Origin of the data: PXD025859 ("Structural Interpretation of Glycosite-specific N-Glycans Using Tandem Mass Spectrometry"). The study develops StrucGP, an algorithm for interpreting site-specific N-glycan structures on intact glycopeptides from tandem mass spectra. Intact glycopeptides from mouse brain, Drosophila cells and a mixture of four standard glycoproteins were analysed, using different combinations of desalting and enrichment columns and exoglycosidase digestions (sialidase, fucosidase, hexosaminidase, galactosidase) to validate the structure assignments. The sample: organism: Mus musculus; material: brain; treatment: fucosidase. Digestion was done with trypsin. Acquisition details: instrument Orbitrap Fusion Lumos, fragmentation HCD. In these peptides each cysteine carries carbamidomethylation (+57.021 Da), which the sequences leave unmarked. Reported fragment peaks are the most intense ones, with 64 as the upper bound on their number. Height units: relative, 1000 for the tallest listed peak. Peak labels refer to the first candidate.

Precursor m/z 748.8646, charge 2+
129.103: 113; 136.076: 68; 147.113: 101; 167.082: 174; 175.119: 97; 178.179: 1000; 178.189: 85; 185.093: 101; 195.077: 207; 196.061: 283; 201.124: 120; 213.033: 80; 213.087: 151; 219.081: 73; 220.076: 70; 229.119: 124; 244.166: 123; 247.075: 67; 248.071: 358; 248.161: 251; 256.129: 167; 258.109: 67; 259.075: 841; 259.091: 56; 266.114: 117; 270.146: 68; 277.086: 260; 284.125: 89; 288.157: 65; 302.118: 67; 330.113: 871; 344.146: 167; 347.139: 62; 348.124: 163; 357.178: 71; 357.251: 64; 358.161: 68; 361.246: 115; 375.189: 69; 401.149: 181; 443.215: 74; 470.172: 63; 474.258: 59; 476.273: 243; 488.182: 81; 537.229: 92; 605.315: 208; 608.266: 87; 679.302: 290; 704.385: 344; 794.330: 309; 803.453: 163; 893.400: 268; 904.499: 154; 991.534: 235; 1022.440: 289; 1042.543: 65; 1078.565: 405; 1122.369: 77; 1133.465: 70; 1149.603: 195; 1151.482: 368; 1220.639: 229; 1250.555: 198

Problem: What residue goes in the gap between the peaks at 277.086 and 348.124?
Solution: Between the peaks lies a gap of 71.038, matching alanine (A), for which the residue mass is 71.037.

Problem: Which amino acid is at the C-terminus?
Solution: Lysine, i.e. K.

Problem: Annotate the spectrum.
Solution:
330.113: b3-H2O
259.075: b2-H2O
1078.565: y10
704.385: y6
277.086: b2
248.161: y2
476.273: y4
991.534: y9
1220.639: y12
605.315: y5
1149.603: y11
401.149: b4-H2O
344.146: int. VED
803.453: y7
348.124: b3
904.499: y8
213.087: b2-CH4SO
229.119: int. VE
201.124: int. TV
361.246: y3
129.103: y1-H2O
147.113: y1
284.125: b3-CH4SO
488.182: b5-H2O
443.215: int. VVED
219.081: int. M[Oxidation]A
375.189: int. SSTV
358.161: int. EDI
270.146: int. STV-H2O
288.157: int. STV

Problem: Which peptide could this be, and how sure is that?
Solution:
* EM[Oxidation]AASSTVVEDITK (99%)

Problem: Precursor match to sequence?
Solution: The calculated m/z is 748.8611, so the error is +4.7 ppm.